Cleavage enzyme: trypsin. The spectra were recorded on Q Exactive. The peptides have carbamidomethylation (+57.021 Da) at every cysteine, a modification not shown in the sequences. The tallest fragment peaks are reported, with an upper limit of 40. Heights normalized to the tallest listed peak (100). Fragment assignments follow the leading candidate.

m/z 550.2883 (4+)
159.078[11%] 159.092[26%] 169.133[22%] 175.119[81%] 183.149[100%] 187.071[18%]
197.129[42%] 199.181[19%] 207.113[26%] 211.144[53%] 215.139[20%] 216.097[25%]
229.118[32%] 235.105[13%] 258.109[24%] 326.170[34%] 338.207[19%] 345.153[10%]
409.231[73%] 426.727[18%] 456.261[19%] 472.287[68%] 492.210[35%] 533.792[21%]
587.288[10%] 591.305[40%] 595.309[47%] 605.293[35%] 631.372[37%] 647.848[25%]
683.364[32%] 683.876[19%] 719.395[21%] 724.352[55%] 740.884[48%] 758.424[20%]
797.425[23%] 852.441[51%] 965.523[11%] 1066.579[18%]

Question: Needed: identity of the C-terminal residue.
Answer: R (arginine).

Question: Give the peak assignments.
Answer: y1 175.119, y3 409.231, y5 724.352, y6 852.441, y12(2+) 740.884, y4 595.309, internal TL-18 197.129, y9(2+) 591.305, b4 492.210, b5 605.293, y11(2+) 683.364, internal LD 229.118, imm W 159.092, a2 207.113, y10(2+) 647.848, internal SQ 216.097, internal QE 258.109, y13(2+) 797.425, y8(2+) 533.792, internal TL 215.139, internal DA 187.071, y8 1066.579, y6(2+) 426.727, b2 235.105, internal DA-28 159.078, y7 965.523, b3-18 345.153, b5-18 587.288

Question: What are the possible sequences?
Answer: {"FSQELLDALDTLKEWPHR": 0.99}

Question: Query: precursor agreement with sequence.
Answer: Taking 550.2865 as the calculated m/z, the error equals +3.3 ppm.

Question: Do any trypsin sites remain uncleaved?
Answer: The chain stayed uncut after K13, which makes 1.

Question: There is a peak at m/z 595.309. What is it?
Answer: At m/z 595.309 the ion is y4, which denotes the last 4 residues (WPHR), charge 1+.